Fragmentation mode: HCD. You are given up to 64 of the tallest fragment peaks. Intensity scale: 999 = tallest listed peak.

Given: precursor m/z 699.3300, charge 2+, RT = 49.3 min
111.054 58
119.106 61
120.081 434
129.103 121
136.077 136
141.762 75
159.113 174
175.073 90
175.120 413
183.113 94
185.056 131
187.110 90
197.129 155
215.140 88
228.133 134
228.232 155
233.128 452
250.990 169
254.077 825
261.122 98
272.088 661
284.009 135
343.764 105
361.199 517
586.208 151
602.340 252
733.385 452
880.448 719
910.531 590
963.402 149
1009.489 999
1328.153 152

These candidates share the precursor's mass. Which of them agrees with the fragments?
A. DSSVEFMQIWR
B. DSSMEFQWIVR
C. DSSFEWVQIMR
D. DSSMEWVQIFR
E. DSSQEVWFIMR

The answer is DSSVEFMQIWR, option A. Matched b and y ions stand at 6 for A, 1 for B, 1 for C, 2 for D and 1 for E.

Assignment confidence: secure, 99%
Annotated peaks: 175.120 y1; 361.199 y2; 602.340 y4; 733.385 y5; 880.448 y6; 1009.489 y7; 185.056 b2-H2O; 272.088 b3-H2O; 175.073 a2; 159.113 internal-SV-CO; 187.110 internal-SV; 120.081 imm(F)